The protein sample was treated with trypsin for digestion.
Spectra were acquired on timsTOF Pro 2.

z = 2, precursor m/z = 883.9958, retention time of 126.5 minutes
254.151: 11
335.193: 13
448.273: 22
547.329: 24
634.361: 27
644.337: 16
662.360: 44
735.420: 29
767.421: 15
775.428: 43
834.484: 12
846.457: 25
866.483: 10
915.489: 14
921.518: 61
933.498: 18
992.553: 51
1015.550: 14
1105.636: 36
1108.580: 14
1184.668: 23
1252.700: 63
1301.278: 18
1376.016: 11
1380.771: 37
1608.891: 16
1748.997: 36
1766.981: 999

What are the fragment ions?
335.193  y3 +TSK
448.273  y4 +L
735.420  y7 +STV
834.484  y8 +V
921.518  y9 +S
992.553  y10 +A
1105.636  y11 +L
1252.700  y12 +F
1608.891  y15 +LDK
775.428  b7
846.457  b8 +A
933.498  b9 +S
767.421  b15 2+
254.151  b3-H2O
644.337  b6-H2O
915.489  b9-H2O
1015.550  b10-NH3
1766.981  precursor

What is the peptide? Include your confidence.
ASLDKFLASVSTVLTSK (confident)

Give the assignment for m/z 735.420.
The peak at m/z 735.420 is the ion y7, which here means the last 7 residues (STVLTSK), charge 1+.

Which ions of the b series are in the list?
b7, b8, b9 and b15.